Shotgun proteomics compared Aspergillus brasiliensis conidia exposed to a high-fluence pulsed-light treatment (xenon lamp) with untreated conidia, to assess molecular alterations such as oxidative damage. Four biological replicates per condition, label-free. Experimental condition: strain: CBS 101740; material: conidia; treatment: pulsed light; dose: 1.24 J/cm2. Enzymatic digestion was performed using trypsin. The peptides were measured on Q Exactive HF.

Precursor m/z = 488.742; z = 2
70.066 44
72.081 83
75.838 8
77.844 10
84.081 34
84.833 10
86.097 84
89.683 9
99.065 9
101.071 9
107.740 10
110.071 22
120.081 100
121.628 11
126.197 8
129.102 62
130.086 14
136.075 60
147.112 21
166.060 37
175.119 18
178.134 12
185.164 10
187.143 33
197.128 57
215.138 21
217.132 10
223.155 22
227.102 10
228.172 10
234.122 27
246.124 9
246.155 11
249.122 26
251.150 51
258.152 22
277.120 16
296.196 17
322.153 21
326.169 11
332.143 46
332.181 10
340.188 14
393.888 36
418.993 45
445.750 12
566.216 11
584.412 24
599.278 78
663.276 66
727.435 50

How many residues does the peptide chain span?
8 residues.

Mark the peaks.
[(70.07, "immonium P"), (72.08, "immonium V"), (86.10, "immonium L/I"), (175.12, "y1"), (187.14, "a2"), (197.13, "b2-18"), (215.14, "b2"), (296.20, "b3-18"), (322.15, "y2"), (326.17, "int VPE"), (332.14, "y5(2+)"), (566.22, "y4"), (599.28, "y5-64"), (663.28, "y5")]

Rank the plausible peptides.
LTVPEDM[+15.9949]R - almost certain

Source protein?
Alpha-mannosidase (ASPBRDRAFT_115517, A0A1L9UVH3), residues 107 to 114.